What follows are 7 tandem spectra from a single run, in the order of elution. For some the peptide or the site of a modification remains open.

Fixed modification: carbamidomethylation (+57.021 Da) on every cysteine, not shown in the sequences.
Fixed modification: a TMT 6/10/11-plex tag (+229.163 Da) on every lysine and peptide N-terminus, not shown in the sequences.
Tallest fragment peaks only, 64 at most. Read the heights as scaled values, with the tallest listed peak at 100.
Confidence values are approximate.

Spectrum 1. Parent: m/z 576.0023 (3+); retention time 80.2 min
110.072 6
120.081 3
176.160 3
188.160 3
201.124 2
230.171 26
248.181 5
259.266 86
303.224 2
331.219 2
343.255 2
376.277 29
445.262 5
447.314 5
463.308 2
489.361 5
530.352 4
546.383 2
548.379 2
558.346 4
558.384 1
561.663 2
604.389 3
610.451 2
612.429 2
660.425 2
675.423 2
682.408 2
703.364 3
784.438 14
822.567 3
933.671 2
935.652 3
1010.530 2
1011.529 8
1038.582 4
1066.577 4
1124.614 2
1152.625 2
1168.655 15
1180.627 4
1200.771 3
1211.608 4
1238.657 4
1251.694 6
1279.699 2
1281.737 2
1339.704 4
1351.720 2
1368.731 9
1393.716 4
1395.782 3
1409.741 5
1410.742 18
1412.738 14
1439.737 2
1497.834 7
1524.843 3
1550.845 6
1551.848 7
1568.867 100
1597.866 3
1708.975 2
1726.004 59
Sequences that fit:
1. TNIPFLENVAK and a sodium ion in place of a proton (+21.982 Da), position not fixed by the fragments (90%)
What each peak is:
110.072 6 n/a
120.081 3 immonium F
176.160 3 n/a
188.160 3 n/a
201.124 2 n/a
230.171 26 cleaved tag
248.181 5 n/a
259.266 86 n/a
303.224 2 a1
331.219 2 b1
343.255 2 n/a
376.277 29 y1
445.262 5 b2
447.314 5 y2
463.308 2 n/a
489.361 5 n/a
530.352 4 a3
546.383 2 y3
548.379 2 n/a
558.346 4 b3
558.384 1 n/a
561.663 2 n/a
604.389 3 n/a
610.451 2 n/a
612.429 2 n/a
660.425 2 y4
675.423 2 n/a
682.408 2 n/a
703.364 3 n/a
784.438 14 n/a
822.567 3 n/a
933.671 2 n/a
935.652 3 n/a
1010.530 2 n/a
1011.529 8 n/a
1038.582 4 a7
1066.577 4 b7
1124.614 2 n/a
1152.625 2 a8
1168.655 15 y8
1180.627 4 b8
1200.771 3 n/a
1211.608 4 n/a
1238.657 4 n/a
1251.694 6 a9
1279.699 2 b9
1281.737 2 y9
1339.704 4 n/a
1351.720 2 n/a
1368.731 9 n/a
1393.716 4 n/a
1395.782 3 y10
1409.741 5 n/a
1410.742 18 n/a
1412.738 14 n/a
1439.737 2 n/a
1497.834 7 n/a
1524.843 3 n/a
1550.845 6 n/a
1551.848 7 n/a
1568.867 100 n/a
1597.866 3 n/a
1708.975 2 n/a
1726.004 59 p

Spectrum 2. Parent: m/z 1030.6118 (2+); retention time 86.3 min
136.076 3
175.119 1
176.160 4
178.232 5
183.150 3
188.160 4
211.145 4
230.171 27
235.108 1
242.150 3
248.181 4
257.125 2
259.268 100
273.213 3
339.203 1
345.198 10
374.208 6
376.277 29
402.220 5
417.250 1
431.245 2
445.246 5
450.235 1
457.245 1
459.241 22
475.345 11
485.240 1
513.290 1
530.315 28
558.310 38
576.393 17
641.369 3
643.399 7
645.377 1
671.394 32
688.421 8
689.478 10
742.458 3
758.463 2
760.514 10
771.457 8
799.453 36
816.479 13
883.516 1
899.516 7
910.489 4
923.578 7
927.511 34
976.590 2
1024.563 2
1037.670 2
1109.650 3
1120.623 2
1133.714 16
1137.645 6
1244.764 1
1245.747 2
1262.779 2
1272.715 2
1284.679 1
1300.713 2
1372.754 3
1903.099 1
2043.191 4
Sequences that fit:
1. N(+0.98)GGVLQQPLYALTVK (99%)
What each peak is:
136.076 3 immonium Y
175.119 1 n/a
176.160 4 n/a
178.232 5 n/a
183.150 3 internal-PL-CO
188.160 4 n/a
211.145 4 internal-PL
230.171 27 cleaved tag
235.108 1 internal-YA
242.150 3 internal-LQ
248.181 4 n/a
257.125 2 internal-QQ
259.268 100 n/a
273.213 3 n/a
339.203 1 internal-QPL
345.198 10 b1
374.208 6 internal-PLY
376.277 29 y1
402.220 5 b2
417.250 1 n/a
431.245 2 a3
445.246 5 internal-PLYA
450.235 1 n/a
457.245 1 n/a
459.241 22 b3
475.345 11 y2
485.240 1 n/a
513.290 1 n/a
530.315 28 a4
558.310 38 b4
576.393 17 y3
641.369 3 n/a
643.399 7 a5
645.377 1 n/a
671.394 32 b5
688.421 8 n/a
689.478 10 y4
742.458 3 n/a
758.463 2 n/a
760.514 10 y5
771.457 8 a6
799.453 36 b6
816.479 13 n/a
883.516 1 n/a
899.516 7 a7
910.489 4 b7-NH3
923.578 7 y6
927.511 34 b7
976.590 2 n/a
1024.563 2 b8
1037.670 2 n/a
1109.650 3 a9
1120.623 2 b9-NH3
1133.714 16 y8
1137.645 6 b9
1244.764 1 n/a
1245.747 2 n/a
1262.779 2 n/a
1272.715 2 a10
1284.679 1 n/a
1300.713 2 b10
1372.754 3 n/a
1903.099 1 n/a
2043.191 4 n/a

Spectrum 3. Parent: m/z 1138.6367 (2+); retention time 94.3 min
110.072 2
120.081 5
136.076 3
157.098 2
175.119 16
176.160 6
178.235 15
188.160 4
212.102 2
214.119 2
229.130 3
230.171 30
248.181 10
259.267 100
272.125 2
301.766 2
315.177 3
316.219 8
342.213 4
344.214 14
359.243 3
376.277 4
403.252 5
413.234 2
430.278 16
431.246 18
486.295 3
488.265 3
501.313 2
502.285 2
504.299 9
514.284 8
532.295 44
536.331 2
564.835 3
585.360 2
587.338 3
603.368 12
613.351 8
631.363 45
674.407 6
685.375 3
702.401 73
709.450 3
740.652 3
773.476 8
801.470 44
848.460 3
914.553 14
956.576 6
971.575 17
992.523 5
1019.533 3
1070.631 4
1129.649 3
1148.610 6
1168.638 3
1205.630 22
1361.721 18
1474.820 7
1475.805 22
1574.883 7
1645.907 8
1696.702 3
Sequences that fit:
1. NSTVAVLGVGGVGSFAAEALAR selected as M+1 (99%)
What each peak is:
110.072 2 n/a
120.081 5 immonium F
136.076 3 n/a
157.098 2 internal-GV
175.119 16 y1
176.160 6 n/a
178.235 15 n/a
188.160 4 n/a
212.102 2 n/a
214.119 2 internal-GVG
229.130 3 y2-NH3
230.171 30 cleaved tag
248.181 10 n/a
259.267 100 n/a
272.125 2 internal-AAE
301.766 2 n/a
315.177 3 n/a
316.219 8 a1
342.213 4 y3-NH3
344.214 14 b1
359.243 3 y3
376.277 4 n/a
403.252 5 a2
413.234 2 b2-H2O
430.278 16 y4
431.246 18 b2
486.295 3 n/a
488.265 3 n/a
501.313 2 n/a
502.285 2 n/a
504.299 9 a3
514.284 8 b3-H2O
532.295 44 b3
536.331 2 n/a
564.835 3 n/a
585.360 2 n/a
587.338 3 n/a
603.368 12 a4
613.351 8 b4-H2O
631.363 45 b4
674.407 6 a5
685.375 3 b5-NH3
702.401 73 b5
709.450 3 n/a
740.652 3 n/a
773.476 8 a6
801.470 44 b6
848.460 3 y8
914.553 14 b7
956.576 6 n/a
971.575 17 b8
992.523 5 y10
1019.533 3 n/a
1070.631 4 n/a
1129.649 3 n/a
1148.610 6 y12
1168.638 3 n/a
1205.630 22 y13
1361.721 18 y15
1474.820 7 n/a
1475.805 22 n/a
1574.883 7 b15
1645.907 8 b16
1696.702 3 n/a

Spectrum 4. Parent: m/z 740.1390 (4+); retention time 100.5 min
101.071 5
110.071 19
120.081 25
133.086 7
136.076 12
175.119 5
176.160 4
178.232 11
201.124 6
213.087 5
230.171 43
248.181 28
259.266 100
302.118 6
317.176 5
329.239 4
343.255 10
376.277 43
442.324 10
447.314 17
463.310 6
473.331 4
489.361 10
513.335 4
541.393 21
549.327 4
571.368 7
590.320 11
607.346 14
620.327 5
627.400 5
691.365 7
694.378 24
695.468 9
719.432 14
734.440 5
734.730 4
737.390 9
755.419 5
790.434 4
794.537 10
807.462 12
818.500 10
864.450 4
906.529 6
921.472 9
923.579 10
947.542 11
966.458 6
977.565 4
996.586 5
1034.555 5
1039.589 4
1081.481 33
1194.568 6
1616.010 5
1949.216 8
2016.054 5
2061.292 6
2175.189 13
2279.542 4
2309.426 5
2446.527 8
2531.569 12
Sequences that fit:
1. VCTFNDDIQGTGAVSLAAVLSCAK selected as M+2 (95%)
What each peak is:
101.071 5 immonium Q
110.071 19 n/a
120.081 25 immonium F
133.086 7 n/a
136.076 12 n/a
175.119 5 n/a
176.160 4 n/a
178.232 11 n/a
201.124 6 n/a
213.087 5 n/a
230.171 43 cleaved tag
248.181 28 n/a
259.266 100 n/a
302.118 6 n/a
317.176 5 n/a
329.239 4 b1
343.255 10 n/a
376.277 43 y1
442.324 10 n/a
447.314 17 y2
463.310 6 n/a
473.331 4 n/a
489.361 10 n/a
513.335 4 n/a
541.393 21 n/a
549.327 4 n/a
571.368 7 n/a
590.320 11 b3
607.346 14 y3
620.327 5 n/a
627.400 5 n/a
691.365 7 n/a
694.378 24 y4
695.468 9 n/a
719.432 14 n/a
734.440 5 n/a
734.730 4 n/a
737.390 9 b4
755.419 5 n/a
790.434 4 y5-NH3
794.537 10 n/a
807.462 12 y5
818.500 10 n/a
864.450 4 n/a
906.529 6 y6
921.472 9 n/a
923.579 10 n/a
947.542 11 n/a
966.458 6 b6
977.565 4 y7
996.586 5 n/a
1034.555 5 n/a
1039.589 4 n/a
1081.481 33 b7
1194.568 6 b8
1616.010 5 n/a
1949.216 8 n/a
2016.054 5 n/a
2061.292 6 n/a
2175.189 13 n/a
2279.542 4 n/a
2309.426 5 n/a
2446.527 8 n/a
2531.569 12 n/a

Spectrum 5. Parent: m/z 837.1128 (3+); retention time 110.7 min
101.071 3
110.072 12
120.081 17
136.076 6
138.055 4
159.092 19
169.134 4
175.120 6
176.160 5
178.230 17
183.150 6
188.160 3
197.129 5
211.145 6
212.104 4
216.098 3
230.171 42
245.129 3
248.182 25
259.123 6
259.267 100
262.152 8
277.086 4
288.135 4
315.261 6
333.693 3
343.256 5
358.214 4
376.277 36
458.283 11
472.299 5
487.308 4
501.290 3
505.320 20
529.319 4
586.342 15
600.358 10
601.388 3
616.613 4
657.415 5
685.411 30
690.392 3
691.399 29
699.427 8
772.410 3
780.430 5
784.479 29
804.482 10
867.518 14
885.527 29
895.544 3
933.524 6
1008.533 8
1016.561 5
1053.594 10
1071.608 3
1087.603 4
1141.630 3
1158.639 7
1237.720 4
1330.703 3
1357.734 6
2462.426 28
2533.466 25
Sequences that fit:
1. IN(+0.98)QVVTWSQAAM(+15.99)EIWEK selected as M+1 (90%)
What each peak is:
101.071 3 immonium Q
110.072 12 n/a
120.081 17 n/a
136.076 6 n/a
138.055 4 n/a
159.092 19 immonium W
169.134 4 n/a
175.120 6 n/a
176.160 5 n/a
178.230 17 n/a
183.150 6 n/a
188.160 3 n/a
197.129 5 n/a
211.145 6 n/a
212.104 4 n/a
216.098 3 internal-SQ
230.171 42 cleaved tag
245.129 3 n/a
248.182 25 n/a
259.123 6 n/a
259.267 100 n/a
262.152 8 n/a
277.086 4 internal-M(+15.99)E
288.135 4 internal-TW
315.261 6 a1
333.693 3 n/a
343.256 5 b1
358.214 4 n/a
376.277 36 y1
458.283 11 b2
472.299 5 n/a
487.308 4 y2-H2O
501.290 3 n/a
505.320 20 y2
529.319 4 n/a
586.342 15 b3
600.358 10 n/a
601.388 3 n/a
616.613 4 n/a
657.415 5 a4
685.411 30 b4
690.392 3 n/a
691.399 29 y3
699.427 8 n/a
772.410 3 n/a
780.430 5 n/a
784.479 29 b5
804.482 10 y4
867.518 14 b6-H2O
885.527 29 b6
895.544 3 n/a
933.524 6 y5
1008.533 8 n/a
1016.561 5 y6-CH4SO
1053.594 10 b7-H2O
1071.608 3 b7
1087.603 4 y7-CH4SO
1141.630 3 n/a
1158.639 7 b8
1237.720 4 n/a
1330.703 3 n/a
1357.734 6 b10
2462.426 28 n/a
2533.466 25 n/a

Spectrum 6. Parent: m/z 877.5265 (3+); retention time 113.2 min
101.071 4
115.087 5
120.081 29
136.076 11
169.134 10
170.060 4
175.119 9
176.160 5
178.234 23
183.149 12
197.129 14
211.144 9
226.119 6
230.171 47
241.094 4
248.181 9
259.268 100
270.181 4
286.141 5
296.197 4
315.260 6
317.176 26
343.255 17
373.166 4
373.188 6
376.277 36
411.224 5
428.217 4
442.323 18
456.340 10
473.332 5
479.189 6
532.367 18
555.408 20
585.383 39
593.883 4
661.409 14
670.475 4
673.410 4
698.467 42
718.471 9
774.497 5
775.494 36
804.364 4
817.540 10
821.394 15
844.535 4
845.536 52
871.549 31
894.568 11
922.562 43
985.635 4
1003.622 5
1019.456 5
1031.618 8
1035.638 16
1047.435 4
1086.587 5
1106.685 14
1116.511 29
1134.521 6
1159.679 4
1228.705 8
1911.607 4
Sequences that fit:
1. LVIYGFLAPVVN(+0.98)ELPIEGVK selected as M+1 (90%)
What each peak is:
101.071 4 n/a
115.087 5 n/a
120.081 29 immonium F
136.076 11 immonium Y
169.134 10 n/a
170.060 4 n/a
175.119 9 n/a
176.160 5 n/a
178.234 23 n/a
183.149 12 n/a
197.129 14 n/a
211.144 9 n/a
226.119 6 n/a
230.171 47 cleaved tag
241.094 4 n/a
248.181 9 n/a
259.268 100 n/a
270.181 4 n/a
286.141 5 internal-EGV
296.197 4 internal-PVV
315.260 6 a1
317.176 26 n/a
343.255 17 b1
373.166 4 n/a
373.188 6 n/a
376.277 36 y1
411.224 5 internal-PVVN(+0.98)
428.217 4 n/a
442.323 18 b2
456.340 10 n/a
473.332 5 n/a
479.189 6 n/a
532.367 18 y3
555.408 20 b3
585.383 39 n/a
593.883 4 n/a
661.409 14 y4
670.475 4 n/a
673.410 4 n/a
698.467 42 n/a
718.471 9 b4
774.497 5 y5
775.494 36 b5
804.364 4 n/a
817.540 10 n/a
821.394 15 n/a
844.535 4 n/a
845.536 52 n/a
871.549 31 y6
894.568 11 a6
922.562 43 b6
985.635 4 n/a
1003.622 5 n/a
1019.456 5 n/a
1031.618 8 n/a
1035.638 16 b7
1047.435 4 n/a
1086.587 5 n/a
1106.685 14 b8
1116.511 29 n/a
1134.521 6 n/a
1159.679 4 n/a
1228.705 8 y9
1911.607 4 n/a

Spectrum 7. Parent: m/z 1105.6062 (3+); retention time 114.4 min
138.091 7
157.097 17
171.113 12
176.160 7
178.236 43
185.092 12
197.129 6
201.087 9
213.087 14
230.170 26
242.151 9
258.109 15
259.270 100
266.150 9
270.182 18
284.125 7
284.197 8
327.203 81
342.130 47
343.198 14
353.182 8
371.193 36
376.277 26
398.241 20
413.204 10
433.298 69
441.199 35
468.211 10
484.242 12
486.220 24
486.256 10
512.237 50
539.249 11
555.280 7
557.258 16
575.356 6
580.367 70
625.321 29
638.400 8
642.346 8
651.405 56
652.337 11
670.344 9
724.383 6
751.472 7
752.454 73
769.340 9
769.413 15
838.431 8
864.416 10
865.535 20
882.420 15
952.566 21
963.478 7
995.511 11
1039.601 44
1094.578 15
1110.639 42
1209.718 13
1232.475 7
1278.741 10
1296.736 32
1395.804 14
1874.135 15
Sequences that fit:
1. M(+15.99)SIFNEARLETWNELKGLSDEK selected as M+1 (40%)
What each peak is:
138.091 7 n/a
157.097 17 n/a
171.113 12 n/a
176.160 7 n/a
178.236 43 n/a
185.092 12 n/a
197.129 6 n/a
201.087 9 n/a
213.087 14 n/a
230.170 26 cleaved tag
242.151 9 n/a
258.109 15 n/a
259.270 100 n/a
266.150 9 n/a
270.182 18 n/a
284.125 7 n/a
284.197 8 n/a
327.203 81 n/a
342.130 47 n/a
343.198 14 n/a
353.182 8 n/a
371.193 36 n/a
376.277 26 y1
398.241 20 n/a
413.204 10 n/a
433.298 69 n/a
441.199 35 n/a
468.211 10 n/a
484.242 12 n/a
486.220 24 n/a
486.256 10 n/a
512.237 50 n/a
539.249 11 n/a
555.280 7 n/a
557.258 16 n/a
575.356 6 n/a
580.367 70 n/a
625.321 29 n/a
638.400 8 n/a
642.346 8 n/a
651.405 56 n/a
652.337 11 n/a
670.344 9 n/a
724.383 6 b4
751.472 7 n/a
752.454 73 n/a
769.340 9 n/a
769.413 15 b11^2
838.431 8 b5
864.416 10 n/a
865.535 20 n/a
882.420 15 n/a
952.566 21 n/a
963.478 7 n/a
995.511 11 y13-NH3^2
1039.601 44 n/a
1094.578 15 n/a
1110.639 42 n/a
1209.718 13 n/a
1232.475 7 n/a
1278.741 10 n/a
1296.736 32 n/a
1395.804 14 n/a
1874.135 15 n/a

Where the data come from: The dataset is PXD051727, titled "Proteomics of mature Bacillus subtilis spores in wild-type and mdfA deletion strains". The sample was prepared from Bacillus subtilis PY79. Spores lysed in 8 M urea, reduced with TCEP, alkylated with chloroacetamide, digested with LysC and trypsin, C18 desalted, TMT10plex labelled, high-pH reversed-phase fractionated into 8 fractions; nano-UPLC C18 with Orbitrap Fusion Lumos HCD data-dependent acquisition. Recorded for this sample: strain: PY79; material: mature spores; extract: high pH reversed-phase peptide fraction; fraction: 6. Peptides were produced with trypsin as the protease.